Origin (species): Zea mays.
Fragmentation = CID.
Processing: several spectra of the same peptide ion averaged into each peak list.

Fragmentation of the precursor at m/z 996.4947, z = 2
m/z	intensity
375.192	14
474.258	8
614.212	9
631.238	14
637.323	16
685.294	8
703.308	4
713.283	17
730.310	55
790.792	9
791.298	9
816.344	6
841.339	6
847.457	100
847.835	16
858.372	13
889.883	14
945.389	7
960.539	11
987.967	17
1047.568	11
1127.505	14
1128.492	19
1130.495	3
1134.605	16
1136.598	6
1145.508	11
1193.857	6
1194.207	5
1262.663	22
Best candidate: DWTNNVQSSIPIYVAER
Posterior probability: 99%
Other possibilities: none
Modified residues: none; Theoretical neutral mass: 1990.9749 Da; Intensity explained: 81%; Backbone bonds with an ion: 9 of 16; Order taken from the database: D1-N5, P11-I12, A15-R17
Annotation: 375.192 is y3 | 474.258 is y4 | 614.212 is b5-NH3 | 631.238 is b5 | 637.323 is y5 | 713.283 is b6-NH3 | 730.310 is b6 | 841.339 is b7-NH3 | 847.457 is y7 | 858.372 is b7 | 945.389 is b8 | 960.539 is y8 | 987.967 is parent-NH3^2 | 1047.568 is y9 | 1127.505 is b10-H2O | 1128.492 is b10-NH3 | 1134.605 is y10 | 1145.508 is b10 | 1262.663 is y11